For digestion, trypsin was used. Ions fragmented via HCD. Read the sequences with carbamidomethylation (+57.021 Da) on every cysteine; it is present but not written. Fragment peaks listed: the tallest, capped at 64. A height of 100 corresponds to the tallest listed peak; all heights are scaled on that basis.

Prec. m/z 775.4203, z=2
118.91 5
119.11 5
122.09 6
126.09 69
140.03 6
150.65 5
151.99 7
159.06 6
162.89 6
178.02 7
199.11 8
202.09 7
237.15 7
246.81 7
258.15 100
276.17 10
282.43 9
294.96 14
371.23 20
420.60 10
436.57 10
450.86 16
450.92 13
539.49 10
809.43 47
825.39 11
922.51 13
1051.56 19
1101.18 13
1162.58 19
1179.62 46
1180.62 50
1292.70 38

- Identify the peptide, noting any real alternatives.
  [+42.0106]-SKLQEIYQELTR (prob. 98%)

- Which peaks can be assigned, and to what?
  258.15  b2
276.17  y2
371.23  b3
809.43  y6
922.51  y7
1051.56  y8
1162.58  y9-NH3
1179.62  y9
1180.62  y9 isotope
1292.70  y10

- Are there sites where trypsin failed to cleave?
  Missed cleavage count: 1; located after K2.

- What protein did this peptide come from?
  C-type lectin domain family 4 member M (CLEC4M, Q9H2X3), residues 130 to 141; the same sequence is also encoded elsewhere (other genes: 1).

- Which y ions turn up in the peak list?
  y2, y6, y7, y8, y9 and y10.